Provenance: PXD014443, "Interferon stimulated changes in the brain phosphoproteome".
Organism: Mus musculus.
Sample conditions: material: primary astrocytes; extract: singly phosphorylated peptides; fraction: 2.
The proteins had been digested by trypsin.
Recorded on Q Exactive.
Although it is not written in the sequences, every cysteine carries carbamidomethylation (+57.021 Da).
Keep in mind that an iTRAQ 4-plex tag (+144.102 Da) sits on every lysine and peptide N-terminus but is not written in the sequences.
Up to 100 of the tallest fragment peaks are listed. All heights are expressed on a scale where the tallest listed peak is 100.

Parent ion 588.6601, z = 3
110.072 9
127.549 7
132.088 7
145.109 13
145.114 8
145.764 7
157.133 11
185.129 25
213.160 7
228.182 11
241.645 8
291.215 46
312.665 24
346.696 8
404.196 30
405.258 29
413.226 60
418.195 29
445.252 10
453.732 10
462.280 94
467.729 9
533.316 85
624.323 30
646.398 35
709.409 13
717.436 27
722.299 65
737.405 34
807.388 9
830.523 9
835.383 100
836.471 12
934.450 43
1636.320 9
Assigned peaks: 291.215 -> y1; 405.258 -> y2; 462.280 -> y3; 533.316 -> y4; 646.398 -> y5; 717.436 -> y6; 830.523 -> y7; 722.299 -> b5; 835.383 -> b6; 934.450 -> b7; 445.252 -> y3-NH3; 413.226 -> b3-H3PO4; 624.323 -> b5-H3PO4; 737.405 -> b6-H3PO4; 836.471 -> b7-H3PO4; 807.388 -> a6; 157.133 -> int. IA-CO; 185.129 -> int. IA; 213.160 -> int. IV; 145.109 -> intact tag
Best hit: QAS(ph)PNIVIALAGNK
Conf.: 99%
Mods: phosphorylation on S3
Calculated monoisotopic mass: 1762.9586 Da
Explained intensity: 80%
Bond coverage: 9 of 13
Protein: Ras-related protein Rab-5C (Rab5c, P35278)
Species: Mus musculus
Neutral mass: 1762.958 Da
Residues the ladder does not order: Q1-N5